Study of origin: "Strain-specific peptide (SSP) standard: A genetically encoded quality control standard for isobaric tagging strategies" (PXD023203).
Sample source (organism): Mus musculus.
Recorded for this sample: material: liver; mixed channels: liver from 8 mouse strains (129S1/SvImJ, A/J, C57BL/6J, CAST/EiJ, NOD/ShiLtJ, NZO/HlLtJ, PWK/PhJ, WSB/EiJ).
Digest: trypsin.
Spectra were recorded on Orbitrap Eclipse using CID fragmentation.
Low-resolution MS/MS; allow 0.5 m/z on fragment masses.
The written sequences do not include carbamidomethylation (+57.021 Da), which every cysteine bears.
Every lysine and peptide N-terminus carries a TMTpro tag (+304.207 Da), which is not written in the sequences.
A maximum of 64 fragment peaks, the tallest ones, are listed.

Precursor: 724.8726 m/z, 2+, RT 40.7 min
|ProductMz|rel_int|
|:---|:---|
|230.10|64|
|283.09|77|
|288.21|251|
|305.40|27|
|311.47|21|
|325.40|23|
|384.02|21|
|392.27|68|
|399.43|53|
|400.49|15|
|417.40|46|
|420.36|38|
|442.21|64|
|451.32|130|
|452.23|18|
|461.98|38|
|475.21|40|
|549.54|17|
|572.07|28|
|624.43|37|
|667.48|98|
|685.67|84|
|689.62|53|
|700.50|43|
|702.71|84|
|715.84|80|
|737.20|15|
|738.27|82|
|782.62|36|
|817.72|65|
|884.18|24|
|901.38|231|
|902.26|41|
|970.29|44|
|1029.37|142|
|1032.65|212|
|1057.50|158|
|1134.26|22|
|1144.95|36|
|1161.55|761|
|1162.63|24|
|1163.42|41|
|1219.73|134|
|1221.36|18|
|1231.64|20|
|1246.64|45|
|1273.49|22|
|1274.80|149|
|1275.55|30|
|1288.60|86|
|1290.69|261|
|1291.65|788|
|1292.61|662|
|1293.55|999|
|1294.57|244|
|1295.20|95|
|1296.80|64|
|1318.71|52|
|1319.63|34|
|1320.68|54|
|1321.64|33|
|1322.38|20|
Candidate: SSSTAYMELR (prob. 0.60) / SSSATYMELR (prob. 0.40)
Another sequence also explains some of the peaks.
Precursor neutral mass: 1447.731 Da
Annotated peaks (first sequence): 288.21 -> y2, 417.40 -> y3, 442.21 -> y7++, 1057.50 -> y9, 392.27 -> b1, 667.48 -> b4, 738.27 -> b5, 901.38 -> b6, 1032.65 -> b7, 1161.55 -> b8, 1274.80 -> b9, 451.32 -> a2, 1246.64 -> a9, 715.84 -> parent-H2O++, 902.26 -> b6 isotope, 1162.63 -> b8 isotope